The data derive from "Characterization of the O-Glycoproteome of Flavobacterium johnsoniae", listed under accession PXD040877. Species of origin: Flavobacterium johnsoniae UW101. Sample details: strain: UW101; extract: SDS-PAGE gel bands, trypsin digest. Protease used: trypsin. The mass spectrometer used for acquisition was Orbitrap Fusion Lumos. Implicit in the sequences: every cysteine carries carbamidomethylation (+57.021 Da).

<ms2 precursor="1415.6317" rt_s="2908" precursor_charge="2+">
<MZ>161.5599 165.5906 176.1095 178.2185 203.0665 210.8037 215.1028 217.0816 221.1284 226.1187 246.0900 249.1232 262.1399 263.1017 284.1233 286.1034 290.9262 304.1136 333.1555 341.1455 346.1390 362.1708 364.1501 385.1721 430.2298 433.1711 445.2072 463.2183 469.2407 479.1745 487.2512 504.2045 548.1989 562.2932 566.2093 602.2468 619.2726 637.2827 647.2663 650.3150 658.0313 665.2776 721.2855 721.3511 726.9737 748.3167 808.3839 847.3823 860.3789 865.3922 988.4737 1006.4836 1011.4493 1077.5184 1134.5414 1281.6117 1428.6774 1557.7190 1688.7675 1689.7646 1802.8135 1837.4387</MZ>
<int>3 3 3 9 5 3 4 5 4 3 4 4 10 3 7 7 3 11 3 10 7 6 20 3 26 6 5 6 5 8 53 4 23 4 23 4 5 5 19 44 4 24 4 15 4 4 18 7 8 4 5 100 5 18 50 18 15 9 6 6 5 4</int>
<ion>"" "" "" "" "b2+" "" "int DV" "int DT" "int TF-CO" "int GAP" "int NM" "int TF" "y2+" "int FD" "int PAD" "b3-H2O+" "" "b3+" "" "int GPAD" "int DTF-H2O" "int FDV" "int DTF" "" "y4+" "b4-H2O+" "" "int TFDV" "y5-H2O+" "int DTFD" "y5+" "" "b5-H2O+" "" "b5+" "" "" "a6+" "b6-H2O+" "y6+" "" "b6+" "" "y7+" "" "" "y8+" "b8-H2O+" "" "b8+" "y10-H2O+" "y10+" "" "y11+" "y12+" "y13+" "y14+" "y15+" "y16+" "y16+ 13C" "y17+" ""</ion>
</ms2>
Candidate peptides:
* SDTFDVVTYNMEFFGAPTSAYGPADK (secure, 99%)
Modifications: none
Formula: C128H180N28O43S
Bond coverage: 19 of 25
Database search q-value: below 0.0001
Protein: Endonuclease/exonuclease/phosphatase (Fjoh_0074, A5FNW0)
Measured neutral mass: 2829.249 Da
Order taken from the database: S1-D2, F4-D5, V7-T8, P17-T18, P23-A24, D25-K26